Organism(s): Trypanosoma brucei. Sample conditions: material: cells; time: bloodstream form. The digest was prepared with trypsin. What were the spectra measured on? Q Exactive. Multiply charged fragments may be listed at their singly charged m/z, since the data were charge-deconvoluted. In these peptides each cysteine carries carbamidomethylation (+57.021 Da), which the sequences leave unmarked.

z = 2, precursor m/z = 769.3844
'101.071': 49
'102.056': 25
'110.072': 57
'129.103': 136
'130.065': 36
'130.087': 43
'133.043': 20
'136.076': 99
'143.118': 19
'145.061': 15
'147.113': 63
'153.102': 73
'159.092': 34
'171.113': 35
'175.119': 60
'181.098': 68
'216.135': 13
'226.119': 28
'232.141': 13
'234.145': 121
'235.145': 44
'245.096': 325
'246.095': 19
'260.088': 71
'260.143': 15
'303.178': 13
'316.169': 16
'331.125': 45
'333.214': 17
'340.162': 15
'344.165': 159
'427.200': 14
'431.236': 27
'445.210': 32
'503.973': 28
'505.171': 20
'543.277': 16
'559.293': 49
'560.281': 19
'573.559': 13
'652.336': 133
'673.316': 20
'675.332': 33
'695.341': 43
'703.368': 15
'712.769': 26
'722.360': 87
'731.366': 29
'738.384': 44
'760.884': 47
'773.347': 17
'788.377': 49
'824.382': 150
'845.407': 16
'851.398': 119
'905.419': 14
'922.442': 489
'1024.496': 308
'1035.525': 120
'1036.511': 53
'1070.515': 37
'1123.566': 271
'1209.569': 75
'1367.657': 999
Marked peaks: 147.113 (y(1)) | 234.145 (y(2)) | 333.214 (y(3)) | 695.341 (y(6)) | 824.382 (y(7)) | 1024.496 (y(9)) | 1123.566 (y(10)) | 1367.657 (y(12)) | 171.113 (b(2)) | 129.103 (y(1)-H2O) | 130.087 (y(1)-NH3) | 216.135 (y(2)-H2O) | 675.332 (y(12)-H2O²⁺) | 153.102 (b(2)-H2O) | 143.118 (a(2)) | 245.096 (PM[Oxidation] internal) | 344.165 (PM[Oxidation]V internal) | 445.210 (PM[Oxidation]VT internal) | 102.056 (E immonium) | 133.043 (C(cam) immonium)
Match: VAPM[Oxidation]VTVECTTVSK, probability 0.99
Precursor error: +1.0 ppm
Matched intensity: 56%
Cleavages seen: 8 of 13
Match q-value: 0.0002